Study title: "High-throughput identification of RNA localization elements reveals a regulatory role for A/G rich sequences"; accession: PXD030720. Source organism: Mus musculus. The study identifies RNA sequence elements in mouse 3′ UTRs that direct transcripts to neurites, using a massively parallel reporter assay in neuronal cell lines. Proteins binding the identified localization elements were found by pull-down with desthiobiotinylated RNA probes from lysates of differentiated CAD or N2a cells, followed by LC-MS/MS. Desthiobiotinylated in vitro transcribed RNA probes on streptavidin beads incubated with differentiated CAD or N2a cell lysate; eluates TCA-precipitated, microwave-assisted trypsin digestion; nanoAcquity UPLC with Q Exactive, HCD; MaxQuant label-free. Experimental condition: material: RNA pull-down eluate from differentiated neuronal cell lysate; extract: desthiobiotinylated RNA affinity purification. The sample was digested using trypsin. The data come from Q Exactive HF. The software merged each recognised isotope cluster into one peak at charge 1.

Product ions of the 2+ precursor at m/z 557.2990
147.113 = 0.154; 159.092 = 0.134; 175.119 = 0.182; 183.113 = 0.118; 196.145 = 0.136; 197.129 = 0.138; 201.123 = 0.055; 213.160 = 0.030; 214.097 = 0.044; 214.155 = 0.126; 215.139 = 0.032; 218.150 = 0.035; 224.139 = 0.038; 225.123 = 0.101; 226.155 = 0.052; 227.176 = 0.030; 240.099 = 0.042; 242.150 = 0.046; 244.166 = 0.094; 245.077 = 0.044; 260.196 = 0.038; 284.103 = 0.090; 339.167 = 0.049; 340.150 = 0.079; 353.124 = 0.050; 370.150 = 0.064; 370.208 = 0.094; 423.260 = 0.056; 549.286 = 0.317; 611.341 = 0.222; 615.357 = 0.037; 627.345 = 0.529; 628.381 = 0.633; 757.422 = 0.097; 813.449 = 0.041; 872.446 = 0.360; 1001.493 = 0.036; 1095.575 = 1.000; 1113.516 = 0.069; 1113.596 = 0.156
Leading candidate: QLDEPKLDR
Estimated probability: 0.99
Modifications: none
Chemical formula: C47H80N14O17
Mass error: +0.8 ppm
Bond coverage: 4 of 8
Measured neutral mass: 1112.583 Da
Explained peaks: 175.119 -> y1 | 214.155 -> a2 | 224.139 -> b2-18 | 225.123 -> b2-17 | 242.150 -> b2 | 339.167 -> b3-18 | 340.150 -> b3-17 | 370.208 -> y6-18^2+ | 628.381 -> y5 | 757.422 -> y6 | 872.446 -> y7 | 1113.596 -> p